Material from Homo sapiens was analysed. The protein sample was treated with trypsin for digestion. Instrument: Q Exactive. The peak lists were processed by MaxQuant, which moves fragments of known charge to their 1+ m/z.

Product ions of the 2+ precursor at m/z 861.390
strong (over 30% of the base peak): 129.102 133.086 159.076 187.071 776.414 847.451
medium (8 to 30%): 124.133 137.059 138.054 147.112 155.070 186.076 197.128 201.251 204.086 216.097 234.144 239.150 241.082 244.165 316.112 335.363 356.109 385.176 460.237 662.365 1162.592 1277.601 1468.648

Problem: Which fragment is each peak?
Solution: {"y1 +K": 147.112, "y6": 662.365, "y7 +N": 776.414, "y8 +A": 847.451, "y11 +DSL": 1162.592, "b2 +DA": 187.071, "b3 +E": 316.112, "y1-H2O": 129.102, "a2": 159.076}

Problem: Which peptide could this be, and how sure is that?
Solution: DAEEDDSLANSSDLLK
Chance of being right: 99%

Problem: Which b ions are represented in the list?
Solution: b2 and b3.

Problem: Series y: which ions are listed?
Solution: y1, y6, y7, y8 and y11.

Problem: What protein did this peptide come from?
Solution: Proenkephalin-A (PENK, P01210), residues 143 to 158.

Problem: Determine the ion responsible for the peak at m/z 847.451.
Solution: The peak at m/z 847.451 comes from y8, that is, the last 8 residues (ANSSDLLK), charge 1+.